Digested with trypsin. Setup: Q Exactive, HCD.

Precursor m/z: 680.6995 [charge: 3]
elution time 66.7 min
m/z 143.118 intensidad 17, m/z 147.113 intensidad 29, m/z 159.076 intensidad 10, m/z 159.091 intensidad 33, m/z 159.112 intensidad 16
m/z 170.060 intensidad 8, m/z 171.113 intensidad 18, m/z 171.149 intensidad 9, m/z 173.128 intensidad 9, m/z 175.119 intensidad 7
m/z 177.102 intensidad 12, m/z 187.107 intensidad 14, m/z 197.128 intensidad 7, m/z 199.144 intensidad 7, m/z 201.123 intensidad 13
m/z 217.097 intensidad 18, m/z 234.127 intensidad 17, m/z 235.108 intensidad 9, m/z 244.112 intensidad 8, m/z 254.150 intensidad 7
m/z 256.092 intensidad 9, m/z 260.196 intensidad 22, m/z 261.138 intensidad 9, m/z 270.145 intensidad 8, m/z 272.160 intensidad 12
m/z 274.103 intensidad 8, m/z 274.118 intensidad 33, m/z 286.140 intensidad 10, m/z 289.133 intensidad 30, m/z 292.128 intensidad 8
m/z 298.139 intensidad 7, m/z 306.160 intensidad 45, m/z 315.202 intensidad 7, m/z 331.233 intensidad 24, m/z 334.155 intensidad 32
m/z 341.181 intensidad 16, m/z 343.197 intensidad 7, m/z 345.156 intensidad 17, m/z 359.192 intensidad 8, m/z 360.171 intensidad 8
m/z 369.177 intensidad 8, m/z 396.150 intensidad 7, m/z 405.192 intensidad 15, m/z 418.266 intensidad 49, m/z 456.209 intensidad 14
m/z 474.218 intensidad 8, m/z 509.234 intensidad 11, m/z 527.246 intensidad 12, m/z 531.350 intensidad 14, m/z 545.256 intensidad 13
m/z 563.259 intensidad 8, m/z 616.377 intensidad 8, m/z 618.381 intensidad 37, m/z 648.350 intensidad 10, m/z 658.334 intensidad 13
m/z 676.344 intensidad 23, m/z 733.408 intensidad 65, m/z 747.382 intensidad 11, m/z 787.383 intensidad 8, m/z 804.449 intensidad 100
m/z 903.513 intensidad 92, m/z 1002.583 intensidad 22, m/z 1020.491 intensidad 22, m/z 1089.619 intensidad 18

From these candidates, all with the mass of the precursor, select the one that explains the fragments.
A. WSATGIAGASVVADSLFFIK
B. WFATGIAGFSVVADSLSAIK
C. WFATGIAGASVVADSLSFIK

WFATGIAGFSVVADSLSAIK, candidate B.

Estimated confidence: very high
Identified fragments: int GI-CO (143.118), y_1 (147.113), int TG (159.076), immonium W (159.091), int SV-CO (159.112), int GI (171.113), int VV-CO (171.149), int SV (187.107), int VV (199.144), y_4-NH3(2+) (201.123), int FS-H2O (217.097), int FS (235.108), int TGI-H2O (254.150), int ADS-H2O (256.092), y_2 (260.196), int TGI (272.160), int ADS (274.103), int GFS-H2O (274.118), int VAD (286.140), int GFS (292.128), a_2 (306.160), y_3 (331.233), b_2 (334.155), int ATGI (343.197), int SLSA (359.192), b_3 (405.192), y_4 (418.266), y_5 (531.350), b_5 (563.259), y_6 (618.381), a_6 (648.350), b_6-H2O (658.334), b_6 (676.344), y_7 (733.408), b_7 (747.382), y_8 (804.449), y_9 (903.513), y_10 (1002.583), b_10-H2O (1020.491), y_11 (1089.619)